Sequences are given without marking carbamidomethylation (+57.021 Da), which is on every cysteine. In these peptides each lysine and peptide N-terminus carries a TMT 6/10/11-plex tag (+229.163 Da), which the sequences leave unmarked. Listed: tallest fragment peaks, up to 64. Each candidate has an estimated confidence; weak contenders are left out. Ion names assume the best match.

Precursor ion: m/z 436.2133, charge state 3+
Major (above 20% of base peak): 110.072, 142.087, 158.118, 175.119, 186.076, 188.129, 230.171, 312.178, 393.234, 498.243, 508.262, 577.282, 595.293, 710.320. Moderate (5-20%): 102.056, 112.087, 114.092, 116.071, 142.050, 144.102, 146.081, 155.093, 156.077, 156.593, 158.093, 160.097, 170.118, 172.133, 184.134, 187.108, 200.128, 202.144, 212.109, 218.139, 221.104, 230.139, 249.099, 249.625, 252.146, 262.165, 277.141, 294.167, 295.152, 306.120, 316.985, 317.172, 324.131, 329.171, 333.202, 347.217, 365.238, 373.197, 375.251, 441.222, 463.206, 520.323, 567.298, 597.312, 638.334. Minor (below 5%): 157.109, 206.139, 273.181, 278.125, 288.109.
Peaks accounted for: 175.119 is y1 +R; 312.178 is y2 +H; 156.593 is y2++; 441.222 is y3 +E; 498.243 is y4 +G; 249.625 is y4++; 597.312 is y5 +V; 393.234 is b1 +Y; 508.262 is b2 +D; 595.293 is b3 +S; 710.320 is b4 +D; 157.109 is y1-H2O; 158.093 is y1-NH3; 294.167 is y2-H2O; 295.152 is y2-NH3; 212.109 is y3-H2O++; 577.282 is b3-H2O; 365.238 is a1; 567.298 is a3; 306.120 is internal-GEH-H2O; 324.131 is internal-GEH; 102.056 is immonium E; 110.072 is immonium H; 112.087 is immonium R-NH3; 230.171 is tag ion
Hits:
* YDSDVGEHR (0.99)
Mods: only the fixed ones; Theoretical neutral mass: 1305.6152 Da; Mass error: +2.2 ppm; Explained intensity: 56%; Cleavages seen: 8 of 8; Precursor neutral mass: 1305.618 Da

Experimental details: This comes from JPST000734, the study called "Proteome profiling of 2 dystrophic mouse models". The sample was sourced from Mus musculus. Experimental condition: strain: C57BL/6 background; material: tibialis anterior muscle; health: mixed: healthy and Duchenne muscular dystrophy models; time: 16 weeks of age; multiplexed genotypes: wild type, mdx, mdx52 (3 mice each); fraction: IEF fraction 45. The peptides come from proteins digested with trypsin. Fragmentation: HCD; instrument: Q Exactive.